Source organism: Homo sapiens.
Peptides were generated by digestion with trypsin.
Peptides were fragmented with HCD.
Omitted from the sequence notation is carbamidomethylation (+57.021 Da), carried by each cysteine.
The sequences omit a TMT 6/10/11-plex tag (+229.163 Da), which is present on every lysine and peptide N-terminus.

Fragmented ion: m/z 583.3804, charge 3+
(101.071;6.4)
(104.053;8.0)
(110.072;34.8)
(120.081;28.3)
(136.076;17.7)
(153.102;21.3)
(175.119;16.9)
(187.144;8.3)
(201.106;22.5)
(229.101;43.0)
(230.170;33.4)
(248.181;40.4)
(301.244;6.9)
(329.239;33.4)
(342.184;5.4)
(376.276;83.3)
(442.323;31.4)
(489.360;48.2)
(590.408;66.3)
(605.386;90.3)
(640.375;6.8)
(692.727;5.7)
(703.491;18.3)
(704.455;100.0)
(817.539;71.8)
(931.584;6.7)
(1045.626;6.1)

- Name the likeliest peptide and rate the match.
  1) VIYVLPMLTIK, probability 99%

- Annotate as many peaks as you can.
  104.053 is imm(M) | 136.076 is imm(Y) | 201.106 is internal PM-CO | 229.101 is internal PM | 230.170 is tag ion | 301.244 is a1 | 329.239 is b1 | 342.184 is internal LPM | 376.276 is y1 | 442.323 is b2 | 489.360 is y2 | 590.408 is y3 | 605.386 is b3 | 703.491 is y4 | 704.455 is b4 | 817.539 is b5 | 931.584 is y6 | 1045.626 is b7

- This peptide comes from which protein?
  Leucine--tRNA ligase, cytoplasmic (LARS1, Q9P2J5), residues 371 to 381.